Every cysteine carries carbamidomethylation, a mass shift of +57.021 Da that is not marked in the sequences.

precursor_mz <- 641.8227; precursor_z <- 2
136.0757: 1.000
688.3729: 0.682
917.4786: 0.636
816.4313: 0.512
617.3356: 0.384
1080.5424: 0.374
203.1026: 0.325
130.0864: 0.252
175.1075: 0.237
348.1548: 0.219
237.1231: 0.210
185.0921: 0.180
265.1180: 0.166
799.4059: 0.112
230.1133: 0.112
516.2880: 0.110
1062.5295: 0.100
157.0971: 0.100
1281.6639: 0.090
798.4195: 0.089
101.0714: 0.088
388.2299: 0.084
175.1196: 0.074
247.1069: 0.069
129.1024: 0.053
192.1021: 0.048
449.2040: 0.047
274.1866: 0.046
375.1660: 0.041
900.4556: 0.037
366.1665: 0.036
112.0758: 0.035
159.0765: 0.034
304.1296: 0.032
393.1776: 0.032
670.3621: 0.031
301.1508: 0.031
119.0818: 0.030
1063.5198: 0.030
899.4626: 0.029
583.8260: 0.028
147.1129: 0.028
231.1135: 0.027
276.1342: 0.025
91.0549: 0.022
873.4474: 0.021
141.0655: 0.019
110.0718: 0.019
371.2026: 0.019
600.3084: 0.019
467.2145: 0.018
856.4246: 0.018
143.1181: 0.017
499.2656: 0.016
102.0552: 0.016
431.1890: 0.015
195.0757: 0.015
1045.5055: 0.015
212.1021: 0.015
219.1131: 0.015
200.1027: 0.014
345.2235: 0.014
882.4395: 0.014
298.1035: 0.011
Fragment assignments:
101.07: imm. Q
136.08: imm. Y
175.11: a2
175.12: y1
185.09: b2-H2O
200.10: internal QA
203.10: b2
212.10: internal TQ-H2O
230.11: internal TQ
237.12: internal TY-CO
247.11: internal TY-H2O
265.12: internal TY
274.19: y2
301.15: internal TQA
348.15: b3-H2O
366.17: b3
371.20: y3-NH3
375.17: internal YTQ-H2O
388.23: y3
393.18: internal YTQ
449.20: b4-H2O
467.21: b4
499.27: y4-NH3
516.29: y4
600.31: y5-NH3
617.34: y5
670.36: y6-H2O
688.37: y6
798.42: y7-H2O
799.41: y7-NH3
816.43: y7
899.46: y8-H2O
900.46: y8-NH3
917.48: y8
1062.53: y9-H2O
1063.52: y9-NH3
1080.54: y9
Interpretation: TTYTQATQNVR
Conf.: almost certain, 99%
Modified residues: none
Elemental formula: C53H87N17O20
Monoisotopic mass: 1281.6313 Da
Mass error: -0.4 ppm
Share of listed intensity explained: 86%
Bonds covered: 9 of 10
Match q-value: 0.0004

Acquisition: The sample under study is from Mus musculus. Sample details: strain: NOD; material: pancreatic islets. Proteolysis was carried out with trypsin. The mass spectrometer used for acquisition was timsTOF. Fragments with a clear isotope pattern were recalculated as singly charged ions.